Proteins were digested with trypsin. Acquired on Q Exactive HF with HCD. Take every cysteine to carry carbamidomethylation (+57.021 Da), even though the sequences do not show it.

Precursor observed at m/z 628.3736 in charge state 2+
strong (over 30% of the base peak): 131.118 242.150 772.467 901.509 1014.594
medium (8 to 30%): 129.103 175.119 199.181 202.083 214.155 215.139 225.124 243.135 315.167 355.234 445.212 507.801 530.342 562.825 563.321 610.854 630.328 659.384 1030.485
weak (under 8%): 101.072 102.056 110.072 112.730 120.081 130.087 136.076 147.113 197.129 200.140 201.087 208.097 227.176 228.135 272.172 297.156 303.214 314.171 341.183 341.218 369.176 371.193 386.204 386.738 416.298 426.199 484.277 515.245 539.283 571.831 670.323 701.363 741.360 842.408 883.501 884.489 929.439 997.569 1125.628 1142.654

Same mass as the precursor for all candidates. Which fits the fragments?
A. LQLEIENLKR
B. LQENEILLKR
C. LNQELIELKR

Candidate A. Number of matched b and y ions: 15 for A, 9 for B and 6 for C.

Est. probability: 99%
Ions assigned: y1+ 175.119; y2+ 303.214; y3+ 416.298; y4+ 530.342; y5+ 659.384; y6+ 772.467; y6++ 386.738; y7+ 901.509; y8+ 1014.594; y8++ 507.801; y9+ 1142.654; y9++ 571.831; b2+ 242.150; b3+ 355.234; b4+ 484.277; y7-H2O+ 883.501; y7-NH3+ 884.489; y8-NH3+ 997.569; y9-NH3+ 1125.628; y9-H2O++ 562.825; y9-NH3++ 563.321; b2-NH3+ 225.124; a2+ 214.155; NL-CO internal 200.140; LE-CO internal 215.139; NL internal 228.135; LE internal 243.135; QLE internal 371.193; immonium Q 101.072; immonium E 102.056